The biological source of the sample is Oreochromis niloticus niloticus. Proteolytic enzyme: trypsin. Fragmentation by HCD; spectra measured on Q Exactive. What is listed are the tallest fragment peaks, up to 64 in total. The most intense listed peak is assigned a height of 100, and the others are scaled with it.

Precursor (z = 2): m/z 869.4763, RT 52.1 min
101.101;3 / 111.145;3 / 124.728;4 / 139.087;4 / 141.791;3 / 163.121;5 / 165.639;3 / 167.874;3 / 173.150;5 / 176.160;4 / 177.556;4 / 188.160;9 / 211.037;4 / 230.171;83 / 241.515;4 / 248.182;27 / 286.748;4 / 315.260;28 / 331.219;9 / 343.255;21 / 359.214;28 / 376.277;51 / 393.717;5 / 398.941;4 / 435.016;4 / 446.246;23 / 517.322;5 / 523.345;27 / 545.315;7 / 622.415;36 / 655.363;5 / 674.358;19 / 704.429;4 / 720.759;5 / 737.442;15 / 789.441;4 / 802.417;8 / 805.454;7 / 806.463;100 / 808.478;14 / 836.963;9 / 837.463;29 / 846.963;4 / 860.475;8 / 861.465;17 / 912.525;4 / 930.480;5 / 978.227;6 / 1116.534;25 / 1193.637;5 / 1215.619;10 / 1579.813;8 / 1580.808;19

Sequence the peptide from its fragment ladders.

The neutral mass calculated from the precursor m/z 869.4763 and charge 2+ is 1736.938 Da.

From the C-terminus, the y series, with water plus one proton (19.018) as its origin:
y1 376.277: +357.259 = K(+229.16)
y2 523.345: +147.068 = F
y3 622.415: +99.070 = V
y4 737.442: +115.027 = D
y5 808.478: +71.036 = A
y ion 1193.637: +385.159 = a stretch that the mass alone does not identify
Taking the last y ion from MH+ leaves 544.31 = a stretch that the mass alone does not identify

b-ion ladder, read starting at the N-terminus, from a single proton (1.007):
b1 359.214: +358.207 = E with the terminal +229.16
b2 446.246: +87.032 = S
b3 545.315: +99.069 = V
b4 674.358: +129.043 = E
b5 802.417: +128.059 = Q
b6 930.480: +128.063 = Q
b8 1116.534: +186.054 = a gap that could be A + D, or E + G
b9 1215.619: +99.085 = V
Interval from the last b ion to the full peptide (MH+ less H2O): 504.32 = a gap that could be F + K(+229.16)

Peptide: (tmt)-ESVEQQADVFK(tmt) | calculated mass: 1736.935 Da.

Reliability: near certain
Explained peaks:
230.171,intact tag
331.219,a(1)
359.214,b(1)
376.277,y(1)
446.246,b(2)
517.322,a(3)
523.345,y(2)
545.315,b(3)
622.415,y(3)
674.358,b(4)
737.442,y(4)
802.417,b(5)
808.478,y(5)
860.475,precursor-18(2+)
930.480,b(6)
1116.534,b(8)
1193.637,y(8)
1215.619,b(9)